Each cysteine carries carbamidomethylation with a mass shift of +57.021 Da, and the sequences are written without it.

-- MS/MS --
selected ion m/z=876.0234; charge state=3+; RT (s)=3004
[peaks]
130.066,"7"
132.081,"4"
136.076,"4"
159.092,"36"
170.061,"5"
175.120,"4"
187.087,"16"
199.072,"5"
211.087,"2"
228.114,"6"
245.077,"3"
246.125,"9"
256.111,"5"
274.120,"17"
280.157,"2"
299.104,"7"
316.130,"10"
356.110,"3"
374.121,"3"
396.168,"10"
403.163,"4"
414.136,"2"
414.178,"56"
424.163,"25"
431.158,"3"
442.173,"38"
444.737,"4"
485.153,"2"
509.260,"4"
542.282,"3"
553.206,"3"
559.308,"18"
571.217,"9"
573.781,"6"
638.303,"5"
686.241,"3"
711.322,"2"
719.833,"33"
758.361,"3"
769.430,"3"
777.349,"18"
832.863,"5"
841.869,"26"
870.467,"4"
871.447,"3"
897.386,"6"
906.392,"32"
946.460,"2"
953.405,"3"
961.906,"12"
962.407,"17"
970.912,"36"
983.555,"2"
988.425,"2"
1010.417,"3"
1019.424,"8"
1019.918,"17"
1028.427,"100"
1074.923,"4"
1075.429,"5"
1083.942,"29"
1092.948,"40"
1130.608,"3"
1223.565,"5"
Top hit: (pyro)-QGSWEDEEEDYEEELTDNRNR, very high, 99%
Modifications: cyclisation to pyroglutamate on the N-terminus
Elemental formula: C107H152N30O48
Mass error: +4.1 ppm
Explained intensity: 87%
Protein: Voltage-dependent L-type calcium channel subunit beta-1 (CACNB1, Q02641)
Organism: Homo sapiens
Neutral mass: 2625.048 Da
Stretches of unproven order: Q1-W4, L15-D17, N18-N20
Fragment matches:
136.076 Imm-Y
159.092 Imm-W
175.120 y1
245.077 int(ED)
246.125 int(SW-CO)
256.111 int(SW-H2O)
274.120 int(SW)
280.157 y4++
316.130 int(WE)
356.110 int(EDE-H2O)
374.121 int(EDE)
403.163 int(SWE)
414.178 a4
424.163 b4-H2O
431.158 int(WED)
442.173 b4
444.737 y7++
509.260 y8++
542.282 y4-NH3
553.206 b5-H2O
559.308 y4
571.217 b5
573.781 y9++
638.303 y10++
686.241 b6
711.322 y11-NH3++
719.833 y11++
758.361 y6-NH3
777.349 y12++
832.863 y13-H2O++
841.869 y13++
871.447 y7-NH3
897.386 y14-H2O++
906.392 y14++
961.906 y15-H2O++
962.407 y15-NH3++
970.912 y15++
1019.424 y16-H2O++
1019.918 y16-NH3++
1028.427 y16++
1083.942 y17-H2O++
1092.948 y17++

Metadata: Sample: Homo sapiens. Cleavage enzyme: trypsin. The spectra were recorded with HCD fragmentation.